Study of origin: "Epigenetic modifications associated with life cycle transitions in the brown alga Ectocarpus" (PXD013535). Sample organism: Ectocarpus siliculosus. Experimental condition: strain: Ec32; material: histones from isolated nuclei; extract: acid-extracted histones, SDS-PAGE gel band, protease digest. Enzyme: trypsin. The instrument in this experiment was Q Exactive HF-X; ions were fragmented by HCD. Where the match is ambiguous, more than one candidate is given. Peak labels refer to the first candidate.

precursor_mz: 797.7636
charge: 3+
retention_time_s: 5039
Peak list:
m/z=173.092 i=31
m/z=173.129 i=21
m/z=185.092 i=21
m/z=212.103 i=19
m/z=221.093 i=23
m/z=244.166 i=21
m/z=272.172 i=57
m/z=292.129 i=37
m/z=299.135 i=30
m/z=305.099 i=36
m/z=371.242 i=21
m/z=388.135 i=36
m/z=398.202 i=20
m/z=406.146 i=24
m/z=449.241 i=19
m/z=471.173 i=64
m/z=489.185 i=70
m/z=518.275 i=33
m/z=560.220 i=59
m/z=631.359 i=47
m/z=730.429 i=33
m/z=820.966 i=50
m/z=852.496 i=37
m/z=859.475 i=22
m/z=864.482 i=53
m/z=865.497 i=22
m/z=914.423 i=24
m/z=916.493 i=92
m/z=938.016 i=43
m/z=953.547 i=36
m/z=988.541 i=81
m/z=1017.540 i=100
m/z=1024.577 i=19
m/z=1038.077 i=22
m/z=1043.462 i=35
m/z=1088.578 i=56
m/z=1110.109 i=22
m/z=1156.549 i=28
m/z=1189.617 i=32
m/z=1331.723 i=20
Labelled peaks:
- 449.241: y5
- 1331.723: y13
- 820.966: y16++ +PVL
- 864.482: y17++ +S
- 938.016: y18++ +F
- 988.541: y19++ +T
- 1038.077: y20++ +V
- 1110.109: y22++ +GS
- 173.092: b2 +AT
- 212.103: b3-H2O
- 299.135: b4-H2O
- 398.202: b5-H2O
Proposed peptide: ATGSVTFSPVLAQKLEEALGSASK - 0.90
Molecular formula: C105H175N27O36
Bond coverage: 8 of 23
Species: Ectocarpus siliculosus
Neutral mass: 2390.269 Da
Order not fixed by the main ion series: A1-T2, G3-S4, P9-L11, A12-L19, G20-K24